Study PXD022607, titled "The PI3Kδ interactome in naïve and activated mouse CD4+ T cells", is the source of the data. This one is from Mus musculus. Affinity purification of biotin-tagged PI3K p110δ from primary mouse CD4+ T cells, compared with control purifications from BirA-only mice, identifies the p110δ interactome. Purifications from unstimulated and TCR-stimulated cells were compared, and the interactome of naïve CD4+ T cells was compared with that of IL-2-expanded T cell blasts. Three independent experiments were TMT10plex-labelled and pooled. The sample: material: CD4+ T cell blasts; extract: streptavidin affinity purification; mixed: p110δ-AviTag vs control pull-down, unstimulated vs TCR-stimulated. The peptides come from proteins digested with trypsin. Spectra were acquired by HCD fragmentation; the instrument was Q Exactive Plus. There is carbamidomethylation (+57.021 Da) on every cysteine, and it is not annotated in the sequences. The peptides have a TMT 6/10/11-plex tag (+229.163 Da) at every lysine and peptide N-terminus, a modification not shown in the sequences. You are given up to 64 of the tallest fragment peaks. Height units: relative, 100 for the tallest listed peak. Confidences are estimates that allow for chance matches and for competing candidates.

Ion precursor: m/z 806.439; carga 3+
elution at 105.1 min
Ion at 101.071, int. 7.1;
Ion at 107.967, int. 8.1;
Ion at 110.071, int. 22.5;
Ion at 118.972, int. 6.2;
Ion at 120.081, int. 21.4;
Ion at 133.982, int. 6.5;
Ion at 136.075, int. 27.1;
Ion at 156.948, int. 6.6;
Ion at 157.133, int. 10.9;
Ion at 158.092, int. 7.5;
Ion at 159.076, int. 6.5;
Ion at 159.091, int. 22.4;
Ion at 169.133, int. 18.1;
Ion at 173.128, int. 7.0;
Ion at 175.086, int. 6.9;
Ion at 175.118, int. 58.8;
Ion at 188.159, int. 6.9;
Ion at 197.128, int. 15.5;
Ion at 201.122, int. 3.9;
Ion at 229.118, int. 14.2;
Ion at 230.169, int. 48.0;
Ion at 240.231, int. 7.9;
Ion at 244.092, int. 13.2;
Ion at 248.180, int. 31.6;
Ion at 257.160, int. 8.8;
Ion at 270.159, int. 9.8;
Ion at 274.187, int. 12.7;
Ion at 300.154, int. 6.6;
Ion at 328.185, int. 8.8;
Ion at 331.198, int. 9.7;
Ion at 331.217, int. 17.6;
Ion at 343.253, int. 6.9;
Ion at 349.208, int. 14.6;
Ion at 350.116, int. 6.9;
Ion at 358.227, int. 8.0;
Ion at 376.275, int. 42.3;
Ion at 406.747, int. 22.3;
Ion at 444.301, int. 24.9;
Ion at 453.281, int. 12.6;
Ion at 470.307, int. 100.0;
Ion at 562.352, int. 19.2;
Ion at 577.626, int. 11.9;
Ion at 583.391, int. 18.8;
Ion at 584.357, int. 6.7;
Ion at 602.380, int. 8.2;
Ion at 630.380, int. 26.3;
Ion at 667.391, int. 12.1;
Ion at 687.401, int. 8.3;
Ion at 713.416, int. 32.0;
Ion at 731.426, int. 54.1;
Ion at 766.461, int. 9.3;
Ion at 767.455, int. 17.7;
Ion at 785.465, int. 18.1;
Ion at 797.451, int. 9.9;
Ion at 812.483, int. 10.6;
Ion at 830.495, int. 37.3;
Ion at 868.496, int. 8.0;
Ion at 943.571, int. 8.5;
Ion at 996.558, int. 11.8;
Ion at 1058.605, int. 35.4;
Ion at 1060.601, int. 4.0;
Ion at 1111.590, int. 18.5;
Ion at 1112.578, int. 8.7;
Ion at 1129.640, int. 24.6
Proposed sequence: TLWTVLDAIDQM(ox)W(ox)LPVVR
How sure: 90%
Lower-ranked matches: none in contention
Formula: C109[13C]4H178N25[15N]O30S
Calculated monoisotopic mass: 2416.3027 Da
Bond coverage: 13 of 17
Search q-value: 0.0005
Protein: Phosphoglycerate mutase 1 (Pgam1, Q9DBJ1)
Taxon: Mus musculus
Precursor neutral mass: 2416.295 Da
Residues the ladder does not order: I9-M12, P15-V16
Interpreted peaks:
y1	175.12
y2	274.19
y4	470.31
y5	583.39
y6	785.47
b1	331.22
b2	444.30
b3	630.38
b4	731.43
b5	830.50
b6	943.57
b7	1058.61
b8	1129.64
y1-NH3	158.09
y2-NH3	257.16
y4-NH3	453.28
y7-CH4SO	868.50
y8-CH4SO	996.56
y9-CH4SO	1111.59
b4-H2O	713.42
b5-H2O	812.48
a3	602.38
int(PV-CO)	169.13
int(TV-CO)	173.13
int(PV)	197.13
int(TV)	201.12
int(LD)	229.12
int(DQ)	244.09
int(LDA)	300.15
int(VLD)	328.19
int(M(ox)W(ox))	350.12
imm. Q	101.07
imm. W	159.09
whole tag	230.17